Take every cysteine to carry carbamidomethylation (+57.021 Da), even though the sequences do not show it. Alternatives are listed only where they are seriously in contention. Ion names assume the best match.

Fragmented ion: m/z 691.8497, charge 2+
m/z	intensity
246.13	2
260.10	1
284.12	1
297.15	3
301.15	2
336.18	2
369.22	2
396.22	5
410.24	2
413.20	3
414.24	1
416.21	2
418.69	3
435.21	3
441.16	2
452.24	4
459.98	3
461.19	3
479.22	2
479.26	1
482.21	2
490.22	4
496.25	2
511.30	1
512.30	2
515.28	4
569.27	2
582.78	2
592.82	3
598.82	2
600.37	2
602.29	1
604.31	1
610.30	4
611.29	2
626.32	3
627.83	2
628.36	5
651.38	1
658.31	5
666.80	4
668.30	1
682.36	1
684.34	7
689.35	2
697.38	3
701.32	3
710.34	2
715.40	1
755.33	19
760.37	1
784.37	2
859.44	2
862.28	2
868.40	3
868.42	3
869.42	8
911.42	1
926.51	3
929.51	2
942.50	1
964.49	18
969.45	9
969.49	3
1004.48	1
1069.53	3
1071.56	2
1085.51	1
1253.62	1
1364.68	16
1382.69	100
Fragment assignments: 1382.69 [p], 755.33 [y7], 969.45 [y9], 869.42 [b9-H2O], 396.22 [b4-H2O], 628.36 [b6], 515.28 [b5], 868.42 [y8], 297.15 [b3-H2O], 697.38 [b7-H2O], 598.82 [y11²⁺], 611.29 [y5], 496.25 [y4], 479.22 [y4-NH3], 414.24 [b4], 668.30 [y6], 715.40 [b7]
First choice: EGKVTLSGDASYR (confident)
Mods: none
Molecular formula: C58H95N17O22
Mass error: +0.8 ppm
Share of listed intensity explained: 53%
Backbone bonds with an ion: 7 of 12
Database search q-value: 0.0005
Protein match: TonB-dependent receptor (CCNA_00858, A0A0H3C6P3)
Precursor neutral mass: 1381.685 Da
Stretches of unproven order: E1-G2, K3-V4, A10-R13

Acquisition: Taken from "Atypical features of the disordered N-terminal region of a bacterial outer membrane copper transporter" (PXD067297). Species sampled: Caulobacter vibrioides NA1000. Sample details: strain: NA1000; medium: PYE. Enzymatic digestion was performed using trypsin. Instrument = timsTOF Pro.